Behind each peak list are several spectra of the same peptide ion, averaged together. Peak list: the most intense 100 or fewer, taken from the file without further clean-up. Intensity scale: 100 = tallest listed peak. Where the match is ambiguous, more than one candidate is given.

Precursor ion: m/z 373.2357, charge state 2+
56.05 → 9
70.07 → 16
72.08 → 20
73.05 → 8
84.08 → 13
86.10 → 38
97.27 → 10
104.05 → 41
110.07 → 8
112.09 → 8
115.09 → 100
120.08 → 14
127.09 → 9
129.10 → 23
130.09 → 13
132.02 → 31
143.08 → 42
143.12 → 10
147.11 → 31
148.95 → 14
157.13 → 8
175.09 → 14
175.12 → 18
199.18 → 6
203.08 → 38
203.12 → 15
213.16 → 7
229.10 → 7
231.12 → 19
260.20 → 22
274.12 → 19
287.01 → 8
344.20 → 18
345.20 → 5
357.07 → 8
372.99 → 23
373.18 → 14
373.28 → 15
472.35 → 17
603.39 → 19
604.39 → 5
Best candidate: AAMVLLK (98%)
Mods: none | Calculated mass: 744.4568 Da | Species: Escherichia coli
Fragment assignments: 72.08 is imm. V, 84.08 is imm. K-NH3, 86.10 is imm. L/I, 104.05 is imm. M, 115.09 is a2, 129.10 is y1-H2O, 130.09 is y1-NH3, 143.08 is b2, 147.11 is y1, 175.09 is int AM-CO, 203.08 is int AM, 203.12 is int MV-CO, 213.16 is int VL, 231.12 is int MV, 260.20 is y2, 274.12 is b3, 344.20 is int MVL, 472.35 is y4, 603.39 is y5, 604.39 is y5 iso1

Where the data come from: Sample species: Escherichia coli. Fragmentation mode: HCD.